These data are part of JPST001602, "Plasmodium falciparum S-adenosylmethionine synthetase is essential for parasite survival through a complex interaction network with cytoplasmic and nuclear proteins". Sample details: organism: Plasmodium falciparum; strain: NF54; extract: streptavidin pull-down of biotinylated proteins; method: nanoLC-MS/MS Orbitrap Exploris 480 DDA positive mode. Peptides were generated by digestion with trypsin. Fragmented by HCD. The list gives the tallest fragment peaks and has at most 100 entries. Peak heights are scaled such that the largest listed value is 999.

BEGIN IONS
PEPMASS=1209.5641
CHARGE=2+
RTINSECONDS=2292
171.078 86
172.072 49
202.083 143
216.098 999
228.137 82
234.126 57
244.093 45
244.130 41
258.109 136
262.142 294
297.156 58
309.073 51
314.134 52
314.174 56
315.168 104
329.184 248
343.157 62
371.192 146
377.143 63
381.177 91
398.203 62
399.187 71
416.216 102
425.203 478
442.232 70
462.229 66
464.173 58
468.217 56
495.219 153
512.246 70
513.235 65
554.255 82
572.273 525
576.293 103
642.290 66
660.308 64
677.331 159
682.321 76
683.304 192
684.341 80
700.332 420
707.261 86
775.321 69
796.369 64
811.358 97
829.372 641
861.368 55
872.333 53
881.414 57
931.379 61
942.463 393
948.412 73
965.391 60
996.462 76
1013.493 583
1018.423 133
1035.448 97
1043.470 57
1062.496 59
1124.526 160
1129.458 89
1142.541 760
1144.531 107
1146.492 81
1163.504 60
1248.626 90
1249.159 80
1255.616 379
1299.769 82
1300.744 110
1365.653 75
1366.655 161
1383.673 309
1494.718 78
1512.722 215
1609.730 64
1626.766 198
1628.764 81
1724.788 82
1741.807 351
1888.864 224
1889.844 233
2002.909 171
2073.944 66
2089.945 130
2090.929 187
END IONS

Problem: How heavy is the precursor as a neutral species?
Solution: Evaluating 2 × (m/z − 1.00728) gives 2417.114 Da.

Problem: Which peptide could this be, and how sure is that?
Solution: TNLSNFDNEQIEALEQFYDK
Probability correct: 0.99

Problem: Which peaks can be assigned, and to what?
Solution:
  262.142 y2
  425.203 y3
  572.273 y4
  700.332 y5
  829.372 y6
  942.463 y7
  1013.493 y8
  1142.541 y9
  1255.616 y10
  1383.673 y11
  1512.722 y12
  1626.766 y13
  1741.807 y14
  1888.864 y15
  2002.909 y16
  2089.945 y17
  216.098 b2
  329.184 b3
  416.216 b4
  677.331 b6
  1035.448 b9
  1163.504 b10
  244.130 y2-H2O
  554.255 y4-H2O
  682.321 y5-H2O
  683.304 y5-NH3
  811.358 y6-H2O
  996.462 y8-NH3
  1124.526 y9-H2O
  1365.653 y11-H2O
  1366.655 y11-NH3
  1494.718 y12-H2O
  1609.730 y13-NH3
  1724.788 y14-NH3
  398.203 b4-H2O
  399.187 b4-NH3
  512.246 b5-H2O
  513.235 b5-NH3
  660.308 b6-NH3
  775.321 b7-NH3
  1018.423 b9-NH3
  1146.492 b10-NH3
  202.083 int SN
  228.137 int NL
  244.093 int NE
  258.109 int EQ
  297.156 int NLS-H2O
  314.174 int IEA
  315.168 int NLS
  371.192 int EQI
  442.232 int QIEA

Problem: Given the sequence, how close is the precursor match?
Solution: The computed m/z is 1209.5584; the error is therefore +4.7 ppm.

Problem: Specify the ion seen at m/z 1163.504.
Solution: Ion: b10. m/z: 1163.504. Corresponds to the first 10 residues (TNLSNFDNEQ), charge 1+.

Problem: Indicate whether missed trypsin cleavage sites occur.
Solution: The peptide contains none.

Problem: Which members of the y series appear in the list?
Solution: y2, y3, y4, y5, y6, y7, y8, y9, y10, y11, y12, y13, y14, y15, y16 and y17.